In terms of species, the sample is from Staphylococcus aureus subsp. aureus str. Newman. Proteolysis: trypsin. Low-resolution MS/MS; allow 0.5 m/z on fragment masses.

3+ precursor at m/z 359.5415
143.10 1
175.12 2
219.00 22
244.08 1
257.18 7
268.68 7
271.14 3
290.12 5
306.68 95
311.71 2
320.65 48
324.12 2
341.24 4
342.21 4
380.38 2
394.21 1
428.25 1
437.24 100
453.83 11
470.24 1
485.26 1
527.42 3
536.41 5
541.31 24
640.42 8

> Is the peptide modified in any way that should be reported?
None to report.

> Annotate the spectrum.
y1 = 175.12, y3++ = 219.00, y4++ = 268.68, y2 = 290.12, b6-H2O++ = 311.71, b6++ = 320.65, b4 = 428.25, y3 = 437.24, y7++ = 453.83, y4 = 536.41, b5 = 541.31, b6 = 640.42

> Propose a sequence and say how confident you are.
GIKEIVFDR [99%]

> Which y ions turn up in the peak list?
y1, y2, y3, y4 and y7.

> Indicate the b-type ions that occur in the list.
b4, b5 and b6.

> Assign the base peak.
That peak, m/z 437.24, is y3: the last 3 residues (FDR), charge 1+.